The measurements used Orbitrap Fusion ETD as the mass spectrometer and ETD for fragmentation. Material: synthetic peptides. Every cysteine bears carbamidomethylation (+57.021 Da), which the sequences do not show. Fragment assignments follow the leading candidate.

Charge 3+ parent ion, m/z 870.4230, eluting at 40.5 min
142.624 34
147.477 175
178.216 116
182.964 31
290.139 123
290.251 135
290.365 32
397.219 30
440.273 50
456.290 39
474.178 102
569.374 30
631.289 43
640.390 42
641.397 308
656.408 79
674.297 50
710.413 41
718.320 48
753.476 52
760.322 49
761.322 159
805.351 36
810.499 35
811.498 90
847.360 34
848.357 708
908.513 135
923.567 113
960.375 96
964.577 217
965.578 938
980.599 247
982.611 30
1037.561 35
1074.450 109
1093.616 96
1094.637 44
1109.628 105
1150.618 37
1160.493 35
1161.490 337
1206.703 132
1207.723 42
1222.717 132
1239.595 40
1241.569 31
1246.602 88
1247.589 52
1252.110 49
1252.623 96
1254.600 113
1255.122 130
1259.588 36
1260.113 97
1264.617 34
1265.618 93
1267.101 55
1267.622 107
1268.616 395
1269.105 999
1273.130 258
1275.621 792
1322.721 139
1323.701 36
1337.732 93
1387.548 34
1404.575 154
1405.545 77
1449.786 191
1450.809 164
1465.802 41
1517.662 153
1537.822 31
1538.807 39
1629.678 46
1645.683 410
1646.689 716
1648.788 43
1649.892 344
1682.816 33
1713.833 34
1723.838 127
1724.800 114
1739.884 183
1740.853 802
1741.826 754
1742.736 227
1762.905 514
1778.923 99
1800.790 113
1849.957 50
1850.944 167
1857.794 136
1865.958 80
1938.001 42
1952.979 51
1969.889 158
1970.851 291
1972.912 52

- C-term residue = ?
  R = arginine.

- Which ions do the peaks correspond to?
  440.273 is z4, 474.178 is c4, 640.390 is z6, 641.397 is z6+H, 656.408 is y6, 674.297 is c6, 753.476 is z7, 760.322 is c7-H, 761.322 is c7, 810.499 is z8, 848.357 is c8, 923.567 is y9, 964.577 is z10, 965.578 is z10+H, 980.599 is y10, 1074.450 is c10, 1093.616 is z11, 1109.628 is y11, 1161.490 is c11, 1206.703 is z12, 1222.717 is y12, 1268.616 is z24++, 1404.575 is c13, 1449.786 is z14, 1465.802 is y14, 1517.662 is c14, 1537.822 is z15+H, 1645.683 is c15-H, 1646.689 is c15, 1649.892 is y16, 1762.905 is z17, 1778.923 is y17, 1800.790 is c17, 1849.957 is z18, 1850.944 is z18+H, 1857.794 is c18, 1865.958 is y18, 1970.851 is c19

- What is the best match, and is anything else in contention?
  GHM(+15.99)DLSSSEPSQDIEGPGLSILPAR
How sure: 99%

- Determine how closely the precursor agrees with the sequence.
  A theoretical m/z of 870.4219 puts the error at +1.3 ppm.